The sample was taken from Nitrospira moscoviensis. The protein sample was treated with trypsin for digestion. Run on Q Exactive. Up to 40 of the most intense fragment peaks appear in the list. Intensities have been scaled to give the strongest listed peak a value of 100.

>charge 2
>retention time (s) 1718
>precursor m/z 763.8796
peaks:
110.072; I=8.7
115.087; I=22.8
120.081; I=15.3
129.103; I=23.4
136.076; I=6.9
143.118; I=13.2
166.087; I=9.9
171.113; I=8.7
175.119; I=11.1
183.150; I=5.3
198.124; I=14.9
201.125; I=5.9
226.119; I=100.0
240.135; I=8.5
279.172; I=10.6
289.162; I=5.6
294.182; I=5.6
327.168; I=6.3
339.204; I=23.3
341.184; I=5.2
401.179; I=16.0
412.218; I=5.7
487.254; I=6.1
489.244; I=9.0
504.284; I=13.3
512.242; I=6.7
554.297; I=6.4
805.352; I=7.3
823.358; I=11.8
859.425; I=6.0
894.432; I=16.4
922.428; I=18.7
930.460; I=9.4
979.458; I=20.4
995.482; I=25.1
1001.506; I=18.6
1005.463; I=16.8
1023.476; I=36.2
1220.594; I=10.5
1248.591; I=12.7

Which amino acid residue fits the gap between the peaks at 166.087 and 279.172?
The spacing of 113.085 matches leucine or isoleucine (L/I), whose residue mass is 113.084.

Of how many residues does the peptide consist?
The peptide has 13 residues.

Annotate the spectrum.
166.087 [y1 +F]; 279.172 [y2 +L]; 504.284 [y4 +PQ]; 401.179 [b3 +RED]; 823.358 [b7]; 922.428 [b8 +V]; 1023.476 [b9 +T]; 512.242 [b9++]; 1248.591 [b11 +PQ]; 487.254 [y4-NH3]; 805.352 [b7-H2O]; 1005.463 [b9-H2O]; 894.432 [a8]; 995.482 [a9]; 1220.594 [a11]; 327.168 [TPQ internal]; 339.204 [PQL internal]; 120.081 [immonium F]; 136.076 [immonium Y]

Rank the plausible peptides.
REDYATSVTPQLF (prob. 99%)

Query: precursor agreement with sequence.
That is an error of +2.2 ppm, since the calculated m/z is 763.8779.

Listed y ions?
y1, y2 and y4.

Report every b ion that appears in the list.
b3, b7, b8, b9 and b11.